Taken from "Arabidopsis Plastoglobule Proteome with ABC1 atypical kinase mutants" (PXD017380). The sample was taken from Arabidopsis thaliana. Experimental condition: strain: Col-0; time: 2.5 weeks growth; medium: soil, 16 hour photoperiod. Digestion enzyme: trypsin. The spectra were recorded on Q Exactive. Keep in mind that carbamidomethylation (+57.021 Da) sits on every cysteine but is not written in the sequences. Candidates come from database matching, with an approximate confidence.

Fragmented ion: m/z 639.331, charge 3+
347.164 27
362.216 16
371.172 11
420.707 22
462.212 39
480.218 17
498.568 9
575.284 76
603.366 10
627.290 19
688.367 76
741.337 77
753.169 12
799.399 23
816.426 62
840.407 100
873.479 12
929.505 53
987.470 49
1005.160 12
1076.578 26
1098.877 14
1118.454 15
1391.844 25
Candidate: AHGDVFNVFLQILDDGR [99%]
Elemental formula: C86H130N24O26; Share of listed intensity explained: 85%; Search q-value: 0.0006; Neutral mass: 1914.971 Da; Order taken from the database: A1-V5, L13-D14, D15-R17
Peak annotations:
347.164 27 y3
362.216 16 unassigned
371.172 11 b7++
420.707 22 b8++
462.212 39 b5-H2O
480.218 17 b5
498.568 9 unassigned
575.284 76 y5
603.366 10 unassigned
627.290 19 b6
688.367 76 y6
741.337 77 b7
753.169 12 unassigned
799.399 23 y7-NH3
816.426 62 y7
840.407 100 b8
873.479 12 unassigned
929.505 53 y8
987.470 49 b9
1005.160 12 unassigned
1076.578 26 y9
1098.877 14 unassigned
1118.454 15 unassigned
1391.844 25 unassigned